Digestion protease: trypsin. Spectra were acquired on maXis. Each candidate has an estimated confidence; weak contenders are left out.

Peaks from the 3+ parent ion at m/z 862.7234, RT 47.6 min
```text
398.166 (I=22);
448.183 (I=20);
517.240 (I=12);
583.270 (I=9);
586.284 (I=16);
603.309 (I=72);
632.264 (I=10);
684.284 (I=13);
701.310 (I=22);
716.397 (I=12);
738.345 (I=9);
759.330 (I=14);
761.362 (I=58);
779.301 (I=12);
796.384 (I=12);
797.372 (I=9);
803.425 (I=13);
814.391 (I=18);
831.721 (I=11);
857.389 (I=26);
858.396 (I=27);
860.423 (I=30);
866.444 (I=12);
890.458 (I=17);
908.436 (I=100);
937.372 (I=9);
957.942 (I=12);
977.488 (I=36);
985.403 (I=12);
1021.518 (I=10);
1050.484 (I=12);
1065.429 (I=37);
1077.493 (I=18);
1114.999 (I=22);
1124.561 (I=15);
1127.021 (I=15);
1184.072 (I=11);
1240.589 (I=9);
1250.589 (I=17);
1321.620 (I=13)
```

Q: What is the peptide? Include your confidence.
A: EGFNPSM[Oxidation]ASQPGQDFSSSLPTETR, 90%

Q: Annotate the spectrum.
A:
int(PGQD): 398.17
b4: 448.18
y5-NH3: 586.28
y5: 603.31
b6: 632.26
y6: 716.40
y14 2+: 761.36
b7: 779.30
y7: 803.43
y8: 890.46
b9: 937.37
y9: 977.49
b10: 1065.43
y10: 1124.56
Another precursor seems to contribute: LDATANDIPSDTFDVK, 2+, precursor 861.42. Ions: b7 701.31, b8 814.39, y8 908.44, y9 1021.52, y11 1250.59, y12 1321.62